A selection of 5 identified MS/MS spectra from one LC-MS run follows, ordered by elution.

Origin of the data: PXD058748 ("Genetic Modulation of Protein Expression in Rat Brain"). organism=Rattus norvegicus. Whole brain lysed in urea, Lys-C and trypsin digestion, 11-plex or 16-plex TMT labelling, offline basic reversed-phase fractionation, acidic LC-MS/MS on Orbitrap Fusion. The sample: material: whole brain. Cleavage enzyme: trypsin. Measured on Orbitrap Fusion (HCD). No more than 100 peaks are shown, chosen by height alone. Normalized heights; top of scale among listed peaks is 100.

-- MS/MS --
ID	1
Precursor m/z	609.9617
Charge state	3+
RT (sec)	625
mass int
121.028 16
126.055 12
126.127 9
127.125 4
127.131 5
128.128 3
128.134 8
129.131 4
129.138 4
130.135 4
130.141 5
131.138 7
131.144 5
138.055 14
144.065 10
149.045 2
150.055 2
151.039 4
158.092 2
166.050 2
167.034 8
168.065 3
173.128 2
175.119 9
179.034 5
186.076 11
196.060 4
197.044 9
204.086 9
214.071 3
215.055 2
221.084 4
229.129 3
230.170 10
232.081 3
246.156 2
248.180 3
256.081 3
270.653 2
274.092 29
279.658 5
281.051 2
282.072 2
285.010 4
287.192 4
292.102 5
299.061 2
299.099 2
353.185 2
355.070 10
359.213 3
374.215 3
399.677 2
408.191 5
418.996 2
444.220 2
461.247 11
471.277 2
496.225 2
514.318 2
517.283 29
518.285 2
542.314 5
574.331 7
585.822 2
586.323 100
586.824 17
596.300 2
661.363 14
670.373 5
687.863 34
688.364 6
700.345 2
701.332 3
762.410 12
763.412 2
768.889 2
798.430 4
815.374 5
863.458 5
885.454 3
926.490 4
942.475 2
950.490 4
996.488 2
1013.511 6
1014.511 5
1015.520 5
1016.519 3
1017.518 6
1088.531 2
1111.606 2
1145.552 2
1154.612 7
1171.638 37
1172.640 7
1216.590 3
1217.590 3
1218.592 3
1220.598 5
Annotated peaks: {"175.119": "y1", "246.156": "y2", "374.215": "y3", "461.247": "y4", "574.331": "y5", "661.363": "y6", "762.410": "y7", "863.458": "y8", "950.490": "y9", "359.213": "b1", "158.092": "y1-NH3", "229.129": "y2-NH3", "444.220": "y4-NH3", "700.345": "b5-CH4SO", "230.170": "intact tag", "126.127": "tag reporter", "127.125": "tag reporter", "127.131": "tag reporter", "128.128": "tag reporter", "128.134": "tag reporter", "129.131": "tag reporter", "129.138": "tag reporter", "130.135": "tag reporter", "130.141": "tag reporter", "131.138": "tag reporter", "131.144": "tag reporter", "763.412": "y7 M+1"}
Peptide candidates:
1) [+229.1629]-EGM[+15.9949]SNNSTTSISQAR (prob. 90%)
From protein: Guanine nucleotide-binding protein subunit gamma (Gng4, A0A8I6AF64)
Location: 142-156
Neutral mass: 1826.863 Da

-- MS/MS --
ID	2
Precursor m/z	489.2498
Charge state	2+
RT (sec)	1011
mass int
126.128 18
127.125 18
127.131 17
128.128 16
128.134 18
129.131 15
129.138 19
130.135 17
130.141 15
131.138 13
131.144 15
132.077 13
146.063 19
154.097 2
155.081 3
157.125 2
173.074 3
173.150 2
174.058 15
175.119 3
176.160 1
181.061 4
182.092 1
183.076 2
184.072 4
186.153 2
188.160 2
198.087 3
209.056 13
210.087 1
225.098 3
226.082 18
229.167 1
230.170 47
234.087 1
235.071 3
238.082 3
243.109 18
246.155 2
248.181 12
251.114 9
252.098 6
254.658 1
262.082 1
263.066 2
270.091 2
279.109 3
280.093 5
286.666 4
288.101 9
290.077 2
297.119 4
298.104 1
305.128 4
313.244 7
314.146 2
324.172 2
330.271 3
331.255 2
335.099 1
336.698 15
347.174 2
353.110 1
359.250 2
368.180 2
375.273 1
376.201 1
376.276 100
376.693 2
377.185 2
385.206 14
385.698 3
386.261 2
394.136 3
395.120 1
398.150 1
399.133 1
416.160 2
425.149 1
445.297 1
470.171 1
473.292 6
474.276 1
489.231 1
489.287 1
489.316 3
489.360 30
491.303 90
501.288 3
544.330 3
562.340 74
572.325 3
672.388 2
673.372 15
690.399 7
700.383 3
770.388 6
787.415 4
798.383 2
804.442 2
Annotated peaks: {"376.276": "y1", "562.340": "y3", "690.399": "y5", "804.442": "y6", "174.058": "b1", "288.101": "b2", "416.160": "b4", "359.250": "y1-NH3", "544.330": "y3-H2O", "672.388": "y5-H2O", "673.372": "y5-NH3", "336.698": "y5-H2O++", "787.415": "y6-NH3", "270.091": "b2-H2O", "398.150": "b4-H2O", "399.133": "b4-NH3", "146.063": "a1", "243.109": "int(NGA)", "230.170": "intact tag", "126.128": "tag reporter", "127.125": "tag reporter", "127.131": "tag reporter", "128.128": "tag reporter", "128.134": "tag reporter", "129.131": "tag reporter", "129.138": "tag reporter", "130.135": "tag reporter", "130.141": "tag reporter", "131.138": "tag reporter", "131.144": "tag reporter"}
Peptide candidates:
1) [+42.0106]-MNGAGEK[+229.1629] (prob. 85%)
From protein: Angiomotin-like protein 2 (Amotl2, A0A0G2KAV3)
Location: 1-7
Neutral mass: 976.485 Da

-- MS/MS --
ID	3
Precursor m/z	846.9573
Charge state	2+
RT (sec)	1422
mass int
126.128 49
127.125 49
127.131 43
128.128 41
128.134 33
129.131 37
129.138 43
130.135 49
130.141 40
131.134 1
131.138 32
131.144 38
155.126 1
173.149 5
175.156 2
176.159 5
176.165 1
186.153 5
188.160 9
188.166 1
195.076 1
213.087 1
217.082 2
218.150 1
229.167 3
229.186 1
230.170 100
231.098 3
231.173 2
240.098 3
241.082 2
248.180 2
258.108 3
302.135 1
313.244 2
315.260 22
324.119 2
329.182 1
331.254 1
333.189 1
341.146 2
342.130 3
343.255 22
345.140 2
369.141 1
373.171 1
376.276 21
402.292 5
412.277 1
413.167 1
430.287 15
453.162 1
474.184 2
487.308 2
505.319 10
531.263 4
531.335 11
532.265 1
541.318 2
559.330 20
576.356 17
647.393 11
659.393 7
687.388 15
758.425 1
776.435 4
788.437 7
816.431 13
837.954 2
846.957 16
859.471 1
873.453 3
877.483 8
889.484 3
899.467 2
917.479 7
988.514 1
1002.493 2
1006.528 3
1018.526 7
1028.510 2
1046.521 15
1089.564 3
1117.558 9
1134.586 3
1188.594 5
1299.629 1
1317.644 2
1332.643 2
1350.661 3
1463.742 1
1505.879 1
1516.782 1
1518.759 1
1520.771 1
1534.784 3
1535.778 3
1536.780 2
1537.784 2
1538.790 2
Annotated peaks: {"376.276": "y1", "505.319": "y2", "576.356": "y3", "647.393": "y4", "776.435": "y5", "877.483": "y6", "1006.528": "y7", "1134.586": "y8", "1350.661": "y10", "343.255": "b1", "430.287": "b2", "559.330": "b3", "687.388": "b4", "816.431": "b5", "917.479": "b6", "1046.521": "b7", "1117.558": "b8", "1188.594": "b9", "1317.644": "b10", "487.308": "y2-H2O", "758.425": "y5-H2O", "859.471": "y6-H2O", "988.514": "y7-H2O", "1332.643": "y10-H2O", "412.277": "b2-H2O", "541.318": "b3-H2O", "899.467": "b6-H2O", "1028.510": "b7-H2O", "1299.629": "b10-H2O", "315.260": "a1", "402.292": "a2", "531.335": "a3", "659.393": "a4", "788.437": "a5", "889.484": "a6", "1018.526": "a7", "1089.564": "a8", "837.954": "parent-H2O++", "846.957": "parent++", "213.087": "int(ET-H2O)", "217.082": "int(SE)", "231.098": "int(ET)", "240.098": "int(EQ-H2O)", "258.108": "int(EQ)", "302.135": "int(TEA)", "345.140": "int(SEQ)", "373.171": "int(TEAA)", "474.184": "int(SEQE)", "230.170": "intact tag", "126.128": "tag reporter", "127.125": "tag reporter", "127.131": "tag reporter", "128.128": "tag reporter", "128.134": "tag reporter", "129.131": "tag reporter", "129.138": "tag reporter", "130.135": "tag reporter", "130.141": "tag reporter", "131.134": "tag reporter", "131.138": "tag reporter", "131.144": "tag reporter", "231.173": "intact tag M+1"}
Peptide candidates:
1) [+229.1629]-LSEQETEAAEK[+229.1629] (prob. 99%)
From protein: Neuronal vesicle trafficking-associated protein 1 (Nsg1, P02683)
Location: 173-183
Neutral mass: 1691.900 Da

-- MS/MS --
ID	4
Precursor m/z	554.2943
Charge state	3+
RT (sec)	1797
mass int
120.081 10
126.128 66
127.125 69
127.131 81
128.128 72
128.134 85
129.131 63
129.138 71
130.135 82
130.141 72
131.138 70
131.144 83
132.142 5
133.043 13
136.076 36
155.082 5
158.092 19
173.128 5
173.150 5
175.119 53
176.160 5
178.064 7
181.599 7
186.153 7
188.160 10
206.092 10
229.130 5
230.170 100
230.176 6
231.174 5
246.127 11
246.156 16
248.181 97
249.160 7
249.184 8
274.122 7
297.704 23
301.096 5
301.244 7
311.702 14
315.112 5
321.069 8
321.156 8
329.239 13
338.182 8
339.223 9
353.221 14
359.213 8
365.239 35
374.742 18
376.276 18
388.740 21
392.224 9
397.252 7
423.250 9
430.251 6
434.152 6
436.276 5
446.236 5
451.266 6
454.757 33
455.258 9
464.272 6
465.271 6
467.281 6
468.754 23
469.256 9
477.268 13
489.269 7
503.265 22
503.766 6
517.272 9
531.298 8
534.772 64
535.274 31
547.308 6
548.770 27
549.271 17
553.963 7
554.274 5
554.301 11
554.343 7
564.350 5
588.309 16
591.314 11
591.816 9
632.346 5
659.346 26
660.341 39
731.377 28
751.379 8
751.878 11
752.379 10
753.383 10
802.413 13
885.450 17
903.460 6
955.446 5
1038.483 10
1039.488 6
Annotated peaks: {"175.119": "y1", "246.156": "y2", "446.236": "y4", "517.272": "y5", "588.309": "y6", "659.346": "y7", "359.213": "b1", "430.251": "b2", "531.298": "b3", "660.341": "b4", "731.377": "b5", "802.413": "b6", "903.460": "b7", "158.092": "y1-NH3", "229.130": "y2-NH3", "885.450": "b7-H2O", "632.346": "a4", "230.170": "intact tag", "126.128": "tag reporter", "127.125": "tag reporter", "127.131": "tag reporter", "128.128": "tag reporter", "128.134": "tag reporter", "129.131": "tag reporter", "129.138": "tag reporter", "130.135": "tag reporter", "130.141": "tag reporter", "131.138": "tag reporter", "131.144": "tag reporter", "132.142": "tag reporter M+1", "231.174": "intact tag M+1"}
Peptide candidates:
1) [+229.1629]-EATEAATVAAAAEAR (prob. 99%)
From protein: Synaptic vesicle membrane protein VAT-1 homolog (Vat1, Q3MIE4)
Location: 6-20
Neutral mass: 1659.861 Da

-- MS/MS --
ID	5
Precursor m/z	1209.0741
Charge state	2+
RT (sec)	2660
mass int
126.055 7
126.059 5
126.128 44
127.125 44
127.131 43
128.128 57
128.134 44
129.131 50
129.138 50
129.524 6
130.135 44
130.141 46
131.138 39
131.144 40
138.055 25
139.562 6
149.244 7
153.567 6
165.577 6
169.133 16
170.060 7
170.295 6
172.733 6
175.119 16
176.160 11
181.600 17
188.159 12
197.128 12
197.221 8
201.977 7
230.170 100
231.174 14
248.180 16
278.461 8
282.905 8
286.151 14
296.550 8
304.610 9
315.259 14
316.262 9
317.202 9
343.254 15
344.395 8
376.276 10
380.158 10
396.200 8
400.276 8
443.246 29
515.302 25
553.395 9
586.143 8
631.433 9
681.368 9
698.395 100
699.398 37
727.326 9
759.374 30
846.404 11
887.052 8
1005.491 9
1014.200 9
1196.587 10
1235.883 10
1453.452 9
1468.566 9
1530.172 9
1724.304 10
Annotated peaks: {"175.119": "y1", "698.395": "y6", "343.254": "b1", "400.276": "b2", "515.302": "b3", "759.374": "b5", "846.404": "b6", "286.151": "y2-NH3", "681.368": "y6-NH3", "315.259": "a1", "230.170": "intact tag", "126.128": "tag reporter", "127.125": "tag reporter", "127.131": "tag reporter", "128.128": "tag reporter", "128.134": "tag reporter", "129.131": "tag reporter", "129.138": "tag reporter", "130.135": "tag reporter", "130.141": "tag reporter", "131.138": "tag reporter", "131.144": "tag reporter", "231.174": "intact tag M+1", "699.398": "y6 M+1"}
Peptide candidates:
1) [+229.1629]-LGDEDSWQDLSEDPVAQQR (prob. 90%)
From protein: Metallo-beta-lactamase domain-containing protein 1 (Mblac1, Q6AYD1)
Location: 201-219
Neutral mass: 2416.134 Da